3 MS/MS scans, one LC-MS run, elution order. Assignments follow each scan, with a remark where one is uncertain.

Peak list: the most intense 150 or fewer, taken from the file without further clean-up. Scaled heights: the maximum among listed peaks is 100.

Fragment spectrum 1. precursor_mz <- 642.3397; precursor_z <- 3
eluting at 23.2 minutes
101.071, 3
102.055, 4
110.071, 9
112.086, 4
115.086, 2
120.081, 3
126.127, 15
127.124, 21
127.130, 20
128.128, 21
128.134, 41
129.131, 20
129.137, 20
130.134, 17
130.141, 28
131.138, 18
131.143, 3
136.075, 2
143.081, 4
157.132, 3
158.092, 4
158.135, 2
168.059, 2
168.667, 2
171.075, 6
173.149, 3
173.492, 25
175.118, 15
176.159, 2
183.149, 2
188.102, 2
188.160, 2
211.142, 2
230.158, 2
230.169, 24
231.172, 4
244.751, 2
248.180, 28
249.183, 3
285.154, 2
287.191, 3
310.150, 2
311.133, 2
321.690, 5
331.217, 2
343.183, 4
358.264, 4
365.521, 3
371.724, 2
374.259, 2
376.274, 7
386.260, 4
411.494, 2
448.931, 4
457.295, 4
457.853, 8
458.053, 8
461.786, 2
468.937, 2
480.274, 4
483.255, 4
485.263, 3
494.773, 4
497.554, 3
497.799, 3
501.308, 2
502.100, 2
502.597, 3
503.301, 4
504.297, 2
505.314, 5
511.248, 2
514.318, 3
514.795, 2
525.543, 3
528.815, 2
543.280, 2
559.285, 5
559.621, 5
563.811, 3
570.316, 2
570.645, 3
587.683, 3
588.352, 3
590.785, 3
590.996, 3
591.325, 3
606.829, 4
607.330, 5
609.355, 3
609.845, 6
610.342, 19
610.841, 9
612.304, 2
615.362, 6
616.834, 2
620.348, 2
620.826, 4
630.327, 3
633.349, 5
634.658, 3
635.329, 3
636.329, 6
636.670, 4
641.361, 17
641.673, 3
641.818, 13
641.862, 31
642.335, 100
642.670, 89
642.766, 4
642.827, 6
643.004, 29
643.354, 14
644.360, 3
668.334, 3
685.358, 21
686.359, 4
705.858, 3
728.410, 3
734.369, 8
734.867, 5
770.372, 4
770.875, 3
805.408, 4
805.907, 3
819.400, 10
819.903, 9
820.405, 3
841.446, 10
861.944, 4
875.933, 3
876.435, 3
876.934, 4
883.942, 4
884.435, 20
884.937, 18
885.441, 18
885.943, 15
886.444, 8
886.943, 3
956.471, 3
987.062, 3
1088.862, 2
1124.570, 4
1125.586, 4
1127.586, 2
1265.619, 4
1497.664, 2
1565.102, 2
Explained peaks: [(175.118, "y1"), (685.358, "y7"), (343.183, "y7++"), (841.446, "y9"), (956.471, "y10"), (770.372, "y16++"), (287.191, "b1"), (386.260, "b2"), (457.295, "b3"), (514.318, "b4"), (485.263, "b8++"), (620.826, "b11++"), (705.858, "b13++"), (734.369, "b14++"), (819.400, "b16++"), (875.933, "b17++"), (158.092, "y1-NH3"), (668.334, "y7-NH3"), (1265.619, "y13-NH3"), (612.304, "b11-NH3++"), (358.264, "a2"), (636.329, "parent-H2O+++"), (642.335, "parent+++"), (511.248, "internal P[Oxidation]GGP[Oxidation]GL"), (102.055, "immonium E"), (112.086, "immonium R-NH3"), (230.169, "tag ion"), (126.127, "reporter"), (127.124, "reporter"), (127.130, "reporter"), (128.128, "reporter"), (128.134, "reporter"), (129.131, "reporter"), (129.137, "reporter"), (130.134, "reporter"), (130.141, "reporter"), (131.138, "reporter"), (131.143, "reporter"), (231.172, "tag ion isotope"), (642.670, "parent+++ isotope"), (643.004, "parent+++ 2nd isotope"), (686.359, "y7 isotope"), (734.867, "b14++ isotope"), (770.875, "y16++ isotope"), (819.903, "b16++ isotope"), (820.405, "b16++ 2nd isotope"), (876.435, "b17++ isotope"), (876.934, "b17++ 2nd isotope")]
Call: [TMT6plex]-GVAGEP[Oxidation]GRDGVP[Oxidation]GGP[Oxidation]GLR 70%

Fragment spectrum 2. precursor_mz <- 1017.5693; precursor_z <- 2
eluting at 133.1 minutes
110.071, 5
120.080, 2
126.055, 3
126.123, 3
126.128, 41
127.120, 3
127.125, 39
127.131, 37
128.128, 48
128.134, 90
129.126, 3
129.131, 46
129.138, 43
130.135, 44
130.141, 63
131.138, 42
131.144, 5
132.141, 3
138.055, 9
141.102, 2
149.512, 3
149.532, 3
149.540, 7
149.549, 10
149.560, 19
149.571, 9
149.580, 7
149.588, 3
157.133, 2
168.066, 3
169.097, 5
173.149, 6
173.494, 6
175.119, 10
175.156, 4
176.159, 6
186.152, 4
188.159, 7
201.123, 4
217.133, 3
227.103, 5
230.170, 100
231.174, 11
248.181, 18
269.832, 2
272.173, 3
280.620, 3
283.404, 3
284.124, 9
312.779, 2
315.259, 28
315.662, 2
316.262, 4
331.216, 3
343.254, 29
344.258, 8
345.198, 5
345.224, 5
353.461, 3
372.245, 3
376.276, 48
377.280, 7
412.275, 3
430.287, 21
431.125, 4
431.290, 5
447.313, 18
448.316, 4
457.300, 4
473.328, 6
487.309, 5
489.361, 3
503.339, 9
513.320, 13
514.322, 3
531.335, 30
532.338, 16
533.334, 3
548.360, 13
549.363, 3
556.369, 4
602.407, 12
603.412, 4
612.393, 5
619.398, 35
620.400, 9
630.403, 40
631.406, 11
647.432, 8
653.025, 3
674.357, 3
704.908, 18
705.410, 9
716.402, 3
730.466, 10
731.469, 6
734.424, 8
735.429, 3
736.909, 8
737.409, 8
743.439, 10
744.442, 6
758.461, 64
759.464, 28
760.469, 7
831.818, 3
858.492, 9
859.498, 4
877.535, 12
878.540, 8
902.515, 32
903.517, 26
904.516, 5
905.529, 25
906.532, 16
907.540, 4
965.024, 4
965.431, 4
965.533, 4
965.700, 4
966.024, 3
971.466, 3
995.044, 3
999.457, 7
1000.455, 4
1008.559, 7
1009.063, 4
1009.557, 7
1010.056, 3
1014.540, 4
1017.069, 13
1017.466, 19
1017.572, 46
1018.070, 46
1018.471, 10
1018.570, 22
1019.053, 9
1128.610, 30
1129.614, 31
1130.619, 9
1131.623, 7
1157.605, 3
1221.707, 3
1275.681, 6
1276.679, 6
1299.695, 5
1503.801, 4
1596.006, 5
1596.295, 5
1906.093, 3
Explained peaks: [(376.276, "y1"), (447.313, "y2"), (548.360, "y3"), (619.398, "y4"), (734.424, "y5"), (902.515, "y7"), (1128.610, "y9"), (1275.681, "y10"), (343.254, "b1"), (430.287, "b2"), (531.335, "b3"), (630.403, "b4"), (758.461, "b5"), (905.529, "b6"), (1014.540, "y8-NH3"), (412.275, "b2-H2O"), (513.320, "b3-H2O"), (612.393, "b4-H2O"), (315.259, "a1"), (503.339, "a3"), (602.407, "a4"), (730.466, "a5"), (877.535, "a6"), (1008.559, "parent-NH3++"), (1017.069, "parent++"), (141.102, "internal PA-CO"), (169.097, "internal PA"), (201.123, "internal TV"), (227.103, "internal PE"), (284.124, "internal PAD"), (120.080, "immonium F"), (230.170, "tag ion"), (126.123, "reporter"), (126.128, "reporter"), (127.120, "reporter"), (127.125, "reporter"), (127.131, "reporter"), (128.128, "reporter"), (128.134, "reporter"), (129.126, "reporter"), (129.131, "reporter"), (129.138, "reporter"), (130.135, "reporter"), (130.141, "reporter"), (131.138, "reporter"), (131.144, "reporter"), (132.141, "reporter isotope"), (231.174, "tag ion isotope"), (316.262, "a1 isotope"), (344.258, "b1 isotope"), (377.280, "y1 isotope"), (431.290, "b2 isotope"), (448.316, "y2 isotope"), (514.322, "b3-H2O isotope"), (532.338, "b3 isotope"), (549.363, "y3 isotope"), (603.412, "a4 isotope"), (620.400, "y4 isotope"), (631.406, "b4 isotope"), (731.469, "a5 isotope"), (735.429, "y5 isotope"), (759.464, "b5 isotope"), (760.469, "b5 2nd isotope"), (878.540, "a6 isotope"), (903.517, "y7 isotope"), (904.516, "y7 2nd isotope"), (906.532, "b6 isotope"), (907.540, "b6 2nd isotope"), (1009.063, "parent-NH3++ isotope"), (1009.557, "parent-NH3++ 2nd isotope"), (1010.056, "parent-NH3++ 3rd isotope"), (1017.572, "parent++ isotope"), (1018.070, "parent++ 2nd isotope"), (1018.570, "parent++ 3rd isotope"), (1129.614, "y9 isotope"), (1130.619, "y9 2nd isotope"), (1131.623, "y9 3rd isotope"), (1276.679, "y10 isotope")]
Call: [TMT6plex]-ISTVQFPEPADATAK[TMT6plex] as its M+1 isotope 99%
Bonds covered: 12 of 14

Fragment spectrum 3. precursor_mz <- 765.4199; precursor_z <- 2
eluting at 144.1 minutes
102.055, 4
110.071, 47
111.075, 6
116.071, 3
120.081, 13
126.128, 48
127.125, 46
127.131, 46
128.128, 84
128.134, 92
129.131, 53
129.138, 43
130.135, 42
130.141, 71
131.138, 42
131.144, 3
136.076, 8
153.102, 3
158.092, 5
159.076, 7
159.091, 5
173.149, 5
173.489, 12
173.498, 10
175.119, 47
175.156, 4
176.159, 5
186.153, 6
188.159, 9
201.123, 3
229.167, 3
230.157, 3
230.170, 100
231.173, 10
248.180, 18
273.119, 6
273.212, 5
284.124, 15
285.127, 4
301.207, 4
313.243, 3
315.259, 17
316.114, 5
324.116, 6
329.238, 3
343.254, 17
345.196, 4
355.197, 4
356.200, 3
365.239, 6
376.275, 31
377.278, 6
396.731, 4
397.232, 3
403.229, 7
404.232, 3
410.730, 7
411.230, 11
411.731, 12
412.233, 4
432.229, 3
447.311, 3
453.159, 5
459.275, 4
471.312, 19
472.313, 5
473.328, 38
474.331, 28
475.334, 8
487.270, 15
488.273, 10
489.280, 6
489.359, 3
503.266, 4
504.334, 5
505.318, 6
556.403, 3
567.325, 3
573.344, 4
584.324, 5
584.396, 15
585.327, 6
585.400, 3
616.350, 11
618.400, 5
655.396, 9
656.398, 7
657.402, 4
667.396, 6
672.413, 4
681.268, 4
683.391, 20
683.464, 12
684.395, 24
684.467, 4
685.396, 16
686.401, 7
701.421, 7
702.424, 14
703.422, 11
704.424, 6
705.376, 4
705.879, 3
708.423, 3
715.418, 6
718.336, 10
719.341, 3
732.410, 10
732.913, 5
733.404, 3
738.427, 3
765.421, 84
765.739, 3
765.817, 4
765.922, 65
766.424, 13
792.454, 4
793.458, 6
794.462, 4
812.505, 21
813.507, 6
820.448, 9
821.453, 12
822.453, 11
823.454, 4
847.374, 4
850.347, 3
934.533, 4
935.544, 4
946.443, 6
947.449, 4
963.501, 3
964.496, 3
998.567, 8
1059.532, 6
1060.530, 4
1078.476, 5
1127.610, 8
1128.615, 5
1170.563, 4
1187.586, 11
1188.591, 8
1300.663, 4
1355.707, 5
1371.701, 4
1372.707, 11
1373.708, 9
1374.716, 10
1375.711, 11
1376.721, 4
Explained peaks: [(175.119, "y1"), (403.229, "y3"), (718.336, "y5"), (847.374, "y6"), (946.443, "y7"), (1059.532, "y8"), (1187.586, "y9"), (343.254, "b1"), (471.312, "b2"), (584.396, "b3"), (683.464, "b4"), (812.505, "b5"), (998.567, "b6"), (1127.610, "b7"), (158.092, "y1-NH3"), (273.119, "y2-NH3"), (1170.563, "y9-NH3"), (315.259, "a1"), (556.403, "a3"), (765.421, "parent++"), (102.055, "immonium E"), (230.170, "tag ion"), (126.128, "reporter"), (127.125, "reporter"), (127.131, "reporter"), (128.128, "reporter"), (128.134, "reporter"), (129.131, "reporter"), (129.138, "reporter"), (130.135, "reporter"), (130.141, "reporter"), (131.138, "reporter"), (131.144, "reporter"), (231.173, "tag ion isotope"), (404.232, "y3 isotope"), (472.313, "b2 isotope"), (585.400, "b3 isotope"), (684.467, "b4 isotope"), (719.341, "y5 isotope"), (765.922, "parent++ isotope"), (766.424, "parent++ 2nd isotope"), (813.507, "b5 isotope"), (947.449, "y7 isotope"), (1060.530, "y8 isotope"), (1128.615, "b7 isotope"), (1188.591, "y9 isotope")]
Call: [TMT6plex]-IQLVEE[Carbamidomethyl]ELDR 70%

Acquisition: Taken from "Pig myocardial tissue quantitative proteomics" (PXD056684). Species sampled: Sus scrofa domesticus. Recorded for this sample: strain: Large White; material: myocardial tissue. Proteolytic enzyme: trypsin. Fragmentation by HCD; spectra measured on Orbitrap Fusion.